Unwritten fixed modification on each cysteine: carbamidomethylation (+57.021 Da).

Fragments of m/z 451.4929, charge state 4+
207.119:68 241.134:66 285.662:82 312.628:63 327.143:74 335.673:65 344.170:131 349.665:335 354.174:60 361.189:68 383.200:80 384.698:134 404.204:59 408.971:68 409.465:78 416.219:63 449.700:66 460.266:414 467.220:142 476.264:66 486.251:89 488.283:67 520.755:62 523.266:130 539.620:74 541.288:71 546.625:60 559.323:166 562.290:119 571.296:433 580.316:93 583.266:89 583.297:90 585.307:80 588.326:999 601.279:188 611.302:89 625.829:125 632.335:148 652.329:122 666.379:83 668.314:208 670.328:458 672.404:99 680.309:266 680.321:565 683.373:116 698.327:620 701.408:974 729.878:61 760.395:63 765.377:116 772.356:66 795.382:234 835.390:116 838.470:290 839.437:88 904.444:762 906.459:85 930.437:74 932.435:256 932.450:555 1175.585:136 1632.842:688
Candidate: GLPERPMSPHLQVWR
Chance of being right: 0.90
Modifications: none
Molecular formula: C81H127N25O20S
Error: +0.8 ppm
Explained intensity: 38%
Bond coverage: 6 of 14
Protein match: Succinate dehydrogenase cytochrome b556 subunit (sdhC, A0A0H3CDW7)
Residues: 7-21
Taxon: Caulobacter vibrioides
Residues whose order the peaks leave open: G1-L2, P3-R5, P6-P9, V13-R15
Fragment annotation: 344.170 [y2-17]; 460.266 [y3]; 476.264 [internal-PHLQ]; 571.296 [y4-17]; 588.326 [y4]; 625.829 [y10^2]; 698.327 [internal-PERPMS]; 701.408 [y5]; 838.470 [y6]; 1632.842 [y13]

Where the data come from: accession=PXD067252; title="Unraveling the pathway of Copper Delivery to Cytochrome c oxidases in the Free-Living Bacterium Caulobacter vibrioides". The origin of the sample is Caulobacter vibrioides NA1000. Experimental condition: strain: NA1000; material: whole cells. Digestion: trypsin. MS used: timsTOF Pro.